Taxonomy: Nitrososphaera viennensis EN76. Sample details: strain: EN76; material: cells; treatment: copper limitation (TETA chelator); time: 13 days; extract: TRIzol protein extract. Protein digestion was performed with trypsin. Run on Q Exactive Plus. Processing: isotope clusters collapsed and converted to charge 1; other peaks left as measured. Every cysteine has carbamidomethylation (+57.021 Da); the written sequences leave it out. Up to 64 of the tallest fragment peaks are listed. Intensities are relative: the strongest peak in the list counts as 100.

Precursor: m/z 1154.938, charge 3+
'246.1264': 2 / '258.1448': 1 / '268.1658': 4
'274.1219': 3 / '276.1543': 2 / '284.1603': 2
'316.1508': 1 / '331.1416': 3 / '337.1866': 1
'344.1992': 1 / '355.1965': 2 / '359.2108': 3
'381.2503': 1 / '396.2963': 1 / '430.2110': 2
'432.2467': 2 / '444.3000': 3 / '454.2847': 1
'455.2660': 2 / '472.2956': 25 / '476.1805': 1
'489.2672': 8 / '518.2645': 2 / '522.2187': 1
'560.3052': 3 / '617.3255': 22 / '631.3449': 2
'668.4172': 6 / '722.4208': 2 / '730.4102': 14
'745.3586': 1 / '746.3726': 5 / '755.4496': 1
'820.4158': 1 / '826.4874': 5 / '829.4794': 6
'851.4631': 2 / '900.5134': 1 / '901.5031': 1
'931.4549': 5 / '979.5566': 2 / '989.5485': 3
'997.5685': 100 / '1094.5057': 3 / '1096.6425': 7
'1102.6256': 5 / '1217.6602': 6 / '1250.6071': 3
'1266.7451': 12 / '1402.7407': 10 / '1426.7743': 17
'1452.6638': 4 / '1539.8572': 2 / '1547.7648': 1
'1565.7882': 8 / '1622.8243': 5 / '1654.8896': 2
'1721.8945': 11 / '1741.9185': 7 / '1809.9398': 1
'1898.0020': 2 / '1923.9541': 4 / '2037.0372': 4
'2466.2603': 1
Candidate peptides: {"KMVIPVSAYLDGQYGVSDLCIGVPAVIGAGGVEK": "confident"}
Modified residues: only the fixed ones; Calculated mass: 3461.7938 Da; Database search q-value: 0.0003; Protein match: Malate dehydrogenase (mdh, A0A060HG74); Stretches of unproven order: K1-V3, P5-V6, G12-Q13, I21-G22, G31-V32, E33-K34
Peak labels: 276.1543 [y(2)] | 432.2467 [y(4)] | 489.2672 [y(5)] | 560.3052 [y(6)] | 617.3255 [y(7)] | 730.4102 [y(8)] | 829.4794 [y(9)] | 900.5134 [y(10)] | 997.5685 [y(11)] | 1096.6425 [y(12)] | 1266.7451 [y(14)] | 1426.7743 [y(15)] | 1539.8572 [y(16)] | 1654.8896 [y(17)] | 1741.9185 [y(18)] | 1898.0020 [y(20)] | 359.2108 [b(3)] | 472.2956 [b(4)] | 668.4172 [b(6)] | 755.4496 [b(7)] | 826.4874 [b(8)] | 989.5485 [b(9)] | 1102.6256 [b(10)] | 1217.6602 [b(11)] | 1402.7407 [b(13)] | 1622.8243 [b(15)] | 1721.8945 [b(16)] | 1923.9541 [b(18)] | 2037.0372 [b(19)] | 2466.2603 [b(23)] | 258.1448 [y(2)-H2O] | 979.5566 [y(11)-H2O] | 454.2847 [b(4)-H2O] | 455.2660 [b(4)-NH3] | 444.3000 [a(4)] | 246.1264 [int. LC-CO] | 268.1658 [int. VPA] | 274.1219 [int. LC] | 284.1603 [int. PVS] | 316.1508 [int. SDL] | 331.1416 [int. CIG] | 344.1992 [int. MVI] | 355.1965 [int. PVSA] | 381.2503 [int. PAVI] | 430.2110 [int. CIGV] | 476.1805 [int. SDLC] | 518.2645 [int. PVSAY] | 631.3449 [int. PVSAYL]